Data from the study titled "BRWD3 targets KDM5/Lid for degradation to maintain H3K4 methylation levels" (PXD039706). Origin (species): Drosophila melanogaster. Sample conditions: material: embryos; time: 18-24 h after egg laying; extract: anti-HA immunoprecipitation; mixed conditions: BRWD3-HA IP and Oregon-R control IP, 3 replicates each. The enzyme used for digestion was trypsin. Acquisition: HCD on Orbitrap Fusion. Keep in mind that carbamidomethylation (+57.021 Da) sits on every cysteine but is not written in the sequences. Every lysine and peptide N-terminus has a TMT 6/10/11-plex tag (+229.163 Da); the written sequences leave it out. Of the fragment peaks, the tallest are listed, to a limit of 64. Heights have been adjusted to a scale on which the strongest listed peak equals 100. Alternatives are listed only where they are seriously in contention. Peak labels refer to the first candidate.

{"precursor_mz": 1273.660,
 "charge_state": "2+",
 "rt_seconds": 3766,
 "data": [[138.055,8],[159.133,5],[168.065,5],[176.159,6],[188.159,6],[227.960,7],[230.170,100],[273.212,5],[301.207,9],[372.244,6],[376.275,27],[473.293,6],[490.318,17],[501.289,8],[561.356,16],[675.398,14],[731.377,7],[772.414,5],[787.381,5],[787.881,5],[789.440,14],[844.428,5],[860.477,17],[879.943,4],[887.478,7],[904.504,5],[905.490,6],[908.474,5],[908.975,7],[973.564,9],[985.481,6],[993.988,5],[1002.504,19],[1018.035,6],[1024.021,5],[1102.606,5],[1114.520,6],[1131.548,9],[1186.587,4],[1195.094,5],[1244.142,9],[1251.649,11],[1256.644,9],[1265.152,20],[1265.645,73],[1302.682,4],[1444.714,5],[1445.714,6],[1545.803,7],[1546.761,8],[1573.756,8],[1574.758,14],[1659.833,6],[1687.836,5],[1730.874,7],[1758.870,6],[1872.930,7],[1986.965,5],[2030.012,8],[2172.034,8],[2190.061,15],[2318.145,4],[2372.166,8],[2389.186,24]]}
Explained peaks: {"tag ion": 230.170, "a(1)": 273.212, "b(1)": 301.207, "b(2)": 372.244, "y(1)": 376.275, "a(3)": 473.293, "y(2)": 490.318, "b(3)": 501.289, "y(3)": 561.356, "y(4)": 675.398, "b(5)": 731.377, "y(5)-NH3": 772.414, "b(12) 2+": 787.381, "b(12) 2+ 13C": 787.881, "y(5)": 789.440, "y(6)": 860.477, "b(6)": 887.478, "y(14) 2+": 908.474, "y(14) 2+ 13C": 908.975, "y(7)": 973.564, "b(7)-NH3": 985.481, "b(7)": 1002.504, "y(8)": 1102.606, "b(8)-NH3": 1114.520, "b(8)": 1131.548, "precursor-NH3 2+": 1265.152, "y(10)": 1302.682, "b(11)": 1444.714, "b(11) 13C": 1445.714, "b(12)": 1573.756, "b(12) 13C": 1574.758, "y(13)": 1659.833}
Proposed sequence: AAETERDELAEEIANNANK
Confidence: 0.99
Modified residues: only the fixed ones; Intensity explained: 57%; Bond coverage: 16 of 18; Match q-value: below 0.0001; Precursor neutral mass: 2545.305 Da; Order not fixed by the main ion series: T4-E5, A10-E11